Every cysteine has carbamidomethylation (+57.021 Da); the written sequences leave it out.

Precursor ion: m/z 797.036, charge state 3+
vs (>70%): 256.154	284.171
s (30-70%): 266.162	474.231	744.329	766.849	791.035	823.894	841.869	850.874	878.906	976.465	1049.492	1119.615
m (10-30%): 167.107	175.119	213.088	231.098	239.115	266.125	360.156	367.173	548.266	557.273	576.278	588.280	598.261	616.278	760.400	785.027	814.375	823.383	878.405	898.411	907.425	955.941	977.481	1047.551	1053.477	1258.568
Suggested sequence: ETFTHQLGSMGSHSEALYEHK
Estimated probability: 0.99
Mods: none | Elemental formula: C103H153N29O35S | Theoretical neutral mass: 2388.0805 Da | Bond coverage: 11 of 20 | Species: Myxococcus xanthus | Order not fixed by the main ion series: E1-T2, F3-T4, G8-S12, S14-E15, Y18-E19, H20-K21
Fragment annotation: 284.17 (y2), 791.04 (prec-H2O^3+), 976.47 (y8), 266.16 (y2-H2O), 744.33 (b6), 878.91 (y16-NH3^2+), 850.87 (b16^2+), 766.85 (y14^2+), 841.87 (b16-H2O^2+), 1053.48 (b19^2+), 814.38 (y15-H2O^2+), 598.26 (b5-H2O), 239.12 (int TH), 616.28 (b5), 213.09 (b2-H2O), 760.40 (y6), 588.28 (a5), 360.16 (b3-H2O), 231.10 (b2), 1258.57 (b12-H2O), 907.43 (b17^2+), 266.13 (int HQ), 955.94 (y17^2+), 576.28 (y4), 548.27 (y9-H2O^2+), 557.27 (y9^2+), 878.41 (y16-H2O^2+), 898.41 (b17-H2O^2+), 823.38 (y15^2+), 367.17 (int THQ)

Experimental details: Sample origin: Myxococcus xanthus DK 1622. Sample details: strain: DK1622 derivative. Cleaved with trypsin. Data were collected on Q Exactive.